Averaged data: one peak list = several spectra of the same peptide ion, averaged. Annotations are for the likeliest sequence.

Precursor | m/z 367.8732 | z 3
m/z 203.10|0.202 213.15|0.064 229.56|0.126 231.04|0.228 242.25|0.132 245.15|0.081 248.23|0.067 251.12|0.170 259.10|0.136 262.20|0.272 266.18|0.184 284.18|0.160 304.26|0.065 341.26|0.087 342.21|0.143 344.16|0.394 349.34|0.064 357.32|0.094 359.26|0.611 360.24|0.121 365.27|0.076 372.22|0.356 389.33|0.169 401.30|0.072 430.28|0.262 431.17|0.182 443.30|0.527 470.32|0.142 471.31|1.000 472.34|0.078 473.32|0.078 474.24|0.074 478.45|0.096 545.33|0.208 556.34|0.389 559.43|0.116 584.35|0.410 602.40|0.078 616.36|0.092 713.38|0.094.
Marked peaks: 262.20 (y2 +SR), 359.26 (y3 +P), 430.28 (y4 +A), 545.33 (y5 +D), 616.36 (y6 +A), 713.38 (y7 +P), 357.32 (y7^2), 242.25 (b2 +LK), 389.33 (b3 +F), 372.22 (b7^2), 245.15 (y2-17), 341.26 (y3-18), 342.21 (y3-17), 360.24 (y3 13C)
Top hit: LKFPADAPSR [almost certain, 99%]
Molecular formula: C50H80N14O14
Calculated monoisotopic mass: 1100.5978 Da
Bond coverage: 7 of 9
Protein: Ribosomal RNA large subunit methyltransferase M (rlmM, P0ADR6)
Protein positions: 178-187
Protein's organism: Escherichia coli

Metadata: Sample source (organism): Escherichia coli. For these spectra the fragmentation method was HCD. The fragment scans are low resolution (about ±0.5 m/z).